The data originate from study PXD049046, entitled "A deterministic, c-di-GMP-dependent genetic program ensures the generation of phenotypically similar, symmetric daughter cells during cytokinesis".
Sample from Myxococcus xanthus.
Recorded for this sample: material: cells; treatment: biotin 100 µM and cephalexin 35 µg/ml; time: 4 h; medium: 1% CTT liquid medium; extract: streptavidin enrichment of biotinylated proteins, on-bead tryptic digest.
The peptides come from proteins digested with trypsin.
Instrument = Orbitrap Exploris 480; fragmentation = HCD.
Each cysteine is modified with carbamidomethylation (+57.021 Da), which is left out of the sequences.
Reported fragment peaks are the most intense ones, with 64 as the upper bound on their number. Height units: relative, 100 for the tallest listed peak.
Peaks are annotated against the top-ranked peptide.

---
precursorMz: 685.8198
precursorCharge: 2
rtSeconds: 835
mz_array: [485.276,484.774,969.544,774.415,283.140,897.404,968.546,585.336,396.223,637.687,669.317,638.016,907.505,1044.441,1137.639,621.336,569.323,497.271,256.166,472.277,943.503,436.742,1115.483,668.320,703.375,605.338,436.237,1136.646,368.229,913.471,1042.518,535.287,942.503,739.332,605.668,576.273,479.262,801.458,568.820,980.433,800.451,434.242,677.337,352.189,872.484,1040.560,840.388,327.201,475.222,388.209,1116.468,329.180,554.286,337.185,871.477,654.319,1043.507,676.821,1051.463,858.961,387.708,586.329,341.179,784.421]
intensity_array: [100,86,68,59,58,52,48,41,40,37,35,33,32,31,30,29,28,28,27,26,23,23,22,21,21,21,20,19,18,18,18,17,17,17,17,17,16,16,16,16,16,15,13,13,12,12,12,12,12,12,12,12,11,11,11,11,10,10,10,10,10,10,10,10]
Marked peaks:
256.166,b3
327.201,b4
475.222,y4
576.273,y5
676.821,parent-H2O++
739.332,y6
840.388,y7
897.404,y8
1044.441,y9
1115.483,y10
Possible identities:
1. AALAM(ox)GTYTGQDR: 0.90
Mods: oxidation on M5
Formula: C56H91N17O21S
Monoisotopic mass: 1369.6296 Da
Mass error: -3.3 ppm
Backbone bonds with an ion: 7 of 12
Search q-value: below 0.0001
Species: Myxococcus xanthus